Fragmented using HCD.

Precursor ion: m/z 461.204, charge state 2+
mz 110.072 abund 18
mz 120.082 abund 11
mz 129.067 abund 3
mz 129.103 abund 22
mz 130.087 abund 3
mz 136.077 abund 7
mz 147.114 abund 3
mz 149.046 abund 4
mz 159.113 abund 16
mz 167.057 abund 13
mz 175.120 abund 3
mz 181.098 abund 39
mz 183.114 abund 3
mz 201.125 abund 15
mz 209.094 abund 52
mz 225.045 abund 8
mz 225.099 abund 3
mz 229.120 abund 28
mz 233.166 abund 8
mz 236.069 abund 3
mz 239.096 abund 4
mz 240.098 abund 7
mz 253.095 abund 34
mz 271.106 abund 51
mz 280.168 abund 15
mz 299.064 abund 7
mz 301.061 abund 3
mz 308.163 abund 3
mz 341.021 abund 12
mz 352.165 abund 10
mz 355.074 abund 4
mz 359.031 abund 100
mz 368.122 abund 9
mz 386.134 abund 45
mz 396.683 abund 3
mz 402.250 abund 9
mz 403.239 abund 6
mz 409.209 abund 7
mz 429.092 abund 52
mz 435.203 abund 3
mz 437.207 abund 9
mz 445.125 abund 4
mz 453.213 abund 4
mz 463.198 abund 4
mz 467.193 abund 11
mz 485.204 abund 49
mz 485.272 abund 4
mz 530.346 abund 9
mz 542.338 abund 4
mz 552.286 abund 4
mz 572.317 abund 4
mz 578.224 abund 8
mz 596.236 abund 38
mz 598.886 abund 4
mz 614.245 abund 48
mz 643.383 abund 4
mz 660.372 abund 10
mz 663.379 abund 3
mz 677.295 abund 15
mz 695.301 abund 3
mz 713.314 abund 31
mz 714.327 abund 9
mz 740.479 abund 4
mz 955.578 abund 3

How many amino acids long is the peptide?
Residue count: 8.

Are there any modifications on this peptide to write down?
Yes, cyclisation to pyroglutamate on the N-terminus.

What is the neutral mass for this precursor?
920.393 Da, where the mass equals 2 times (m/z − 1.00728).

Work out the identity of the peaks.
y2 +HD 271.106, y3 +D 386.134, y4 +V 485.204, y5 +E 614.245, y6 +V 713.314, b2 +[-17.0265]-QP 209.094, b3 +V 308.163, b4 +E 437.207, y2-H2O 253.095, y3-H2O 368.122, y4-H2O 467.193, y5-H2O 596.236, y6-H2O 695.301, y7-H2O^2 396.683, a2 181.098, a3 280.168, a4 409.209, VE-CO internal 201.125, VE internal 229.120, VDH internal 352.165, imm. H 110.072

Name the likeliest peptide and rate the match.
[-17.0265]-QPVEVDHD (99%)

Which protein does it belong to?
Carbonic anhydrase 5B, mitochondrial (CA5B, Q9Y2D0), residues 250 to 257.

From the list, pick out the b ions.
b2, b3 and b4.

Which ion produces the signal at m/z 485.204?
The signal at m/z 485.204 corresponds to y4, namely the last 4 residues (VDHD), charge 1+.